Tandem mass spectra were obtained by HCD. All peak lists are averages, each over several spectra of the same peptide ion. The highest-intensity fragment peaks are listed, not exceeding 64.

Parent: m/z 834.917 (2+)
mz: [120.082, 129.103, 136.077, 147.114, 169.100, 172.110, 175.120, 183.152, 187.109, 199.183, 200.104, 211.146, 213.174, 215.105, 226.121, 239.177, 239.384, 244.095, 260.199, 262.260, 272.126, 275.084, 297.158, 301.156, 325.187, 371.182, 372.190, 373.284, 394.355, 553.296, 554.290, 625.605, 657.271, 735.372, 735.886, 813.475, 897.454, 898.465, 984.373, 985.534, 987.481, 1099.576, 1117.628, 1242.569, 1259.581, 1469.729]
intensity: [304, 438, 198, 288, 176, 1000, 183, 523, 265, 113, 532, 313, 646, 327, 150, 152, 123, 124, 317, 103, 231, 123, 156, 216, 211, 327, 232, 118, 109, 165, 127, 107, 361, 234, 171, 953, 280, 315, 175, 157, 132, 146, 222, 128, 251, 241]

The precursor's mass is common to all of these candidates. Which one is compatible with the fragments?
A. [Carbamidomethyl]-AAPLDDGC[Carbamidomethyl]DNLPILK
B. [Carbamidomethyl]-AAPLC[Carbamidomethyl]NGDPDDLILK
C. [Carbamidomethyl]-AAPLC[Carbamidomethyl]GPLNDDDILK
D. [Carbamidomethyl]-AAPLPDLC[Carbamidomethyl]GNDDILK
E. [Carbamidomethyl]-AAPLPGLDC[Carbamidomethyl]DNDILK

[Carbamidomethyl]-AAPLC[Carbamidomethyl]NGDPDDLILK (B).

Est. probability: 99%
Identified fragments:
* 129.103 = y1-H2O
* 147.114 = y1
* 172.110 = a2
* 200.104 = b2
* 260.199 = y2
* 297.158 = b3
* 371.182 = int PLC[Carbamidomethyl]
* 373.284 = y3
* 554.290 = int PDDLI
* 657.271 = int PLC[Carbamidomethyl]NGD
* 735.372 = y13++
* 735.886 = y13++ isotope
* 813.475 = y7
* 985.534 = y9
* 1099.576 = y10
* 1242.569 = y11-NH3
* 1259.581 = y11
* 1469.729 = y13